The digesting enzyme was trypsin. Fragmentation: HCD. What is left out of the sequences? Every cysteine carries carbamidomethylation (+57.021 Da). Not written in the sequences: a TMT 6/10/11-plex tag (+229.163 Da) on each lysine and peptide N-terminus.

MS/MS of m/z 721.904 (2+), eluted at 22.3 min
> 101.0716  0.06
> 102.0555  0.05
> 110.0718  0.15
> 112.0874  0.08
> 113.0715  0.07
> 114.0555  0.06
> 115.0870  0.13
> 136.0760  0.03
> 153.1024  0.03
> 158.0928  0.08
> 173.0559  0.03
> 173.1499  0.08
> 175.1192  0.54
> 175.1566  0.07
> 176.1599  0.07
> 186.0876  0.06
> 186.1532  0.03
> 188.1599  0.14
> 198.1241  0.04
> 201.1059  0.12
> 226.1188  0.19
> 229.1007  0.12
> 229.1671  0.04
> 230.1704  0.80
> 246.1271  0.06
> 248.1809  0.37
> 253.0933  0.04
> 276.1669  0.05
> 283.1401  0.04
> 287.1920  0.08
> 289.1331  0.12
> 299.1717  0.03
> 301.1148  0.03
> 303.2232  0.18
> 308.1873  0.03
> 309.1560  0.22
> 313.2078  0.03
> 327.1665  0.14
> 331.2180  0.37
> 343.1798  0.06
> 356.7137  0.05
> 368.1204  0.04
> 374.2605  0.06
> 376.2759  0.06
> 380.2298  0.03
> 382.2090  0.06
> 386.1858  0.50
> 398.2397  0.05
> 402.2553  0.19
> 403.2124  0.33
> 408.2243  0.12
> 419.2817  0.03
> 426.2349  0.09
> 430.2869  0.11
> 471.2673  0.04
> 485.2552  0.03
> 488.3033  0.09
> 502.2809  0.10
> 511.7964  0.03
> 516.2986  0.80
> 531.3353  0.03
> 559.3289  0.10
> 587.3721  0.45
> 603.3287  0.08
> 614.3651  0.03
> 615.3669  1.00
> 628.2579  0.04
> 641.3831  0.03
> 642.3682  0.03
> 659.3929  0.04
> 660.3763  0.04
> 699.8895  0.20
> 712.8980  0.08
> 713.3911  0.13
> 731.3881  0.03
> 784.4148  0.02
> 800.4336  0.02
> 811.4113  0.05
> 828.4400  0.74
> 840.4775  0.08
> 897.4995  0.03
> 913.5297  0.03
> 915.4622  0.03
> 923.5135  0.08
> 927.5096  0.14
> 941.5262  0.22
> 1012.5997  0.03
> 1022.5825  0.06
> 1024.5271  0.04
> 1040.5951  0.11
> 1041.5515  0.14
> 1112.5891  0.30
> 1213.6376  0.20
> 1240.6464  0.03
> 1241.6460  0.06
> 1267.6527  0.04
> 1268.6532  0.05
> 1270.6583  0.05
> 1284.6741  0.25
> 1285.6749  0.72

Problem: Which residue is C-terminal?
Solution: Residue: arginine (R).

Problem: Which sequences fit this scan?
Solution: TANVPQTVPMR
Probability: 99%

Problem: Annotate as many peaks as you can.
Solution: 615.3669 b4 | 516.2986 b3 | 230.1704 whole tag | 828.4400 y7 | 175.1192 y1 | 386.1858 y3-NH3 | 587.3721 a4 | 331.2180 b1 | 403.2124 y3 | 1112.5891 y10 | 309.1560 internal-PQT-H2O | 941.5262 b7 | 402.2553 b2 | 226.1188 internal-PQ | 303.2232 a1 | 1041.5515 y9 | 327.1665 internal-PQT | 927.5096 y8 | 713.3911 precursor-NH3++ | 201.1059 internal-PM-CO | 229.1007 internal-PM | 289.1331 y2-NH3 | 1040.5951 b8 | 502.2809 y4 | 426.2349 internal-VPQT | 488.3033 a3 | 840.4775 b6 | 158.0928 y1-NH3 | 112.0874 immonium R-NH3 | 712.8980 precursor-H2O++ | 603.3287 y5 | 923.5135 b7-H2O | 374.2605 a2 | 186.0876 internal-AN | 382.2090 internal-ANVP | 101.0716 immonium Q | 1022.5825 b8-H2O | 811.4113 y7-NH3 | 198.1241 internal-PQ-CO | 1024.5271 y9-NH3 | 1012.5997 a8 | 913.5297 a7 | 731.3881 y6 | 485.2552 y4-NH3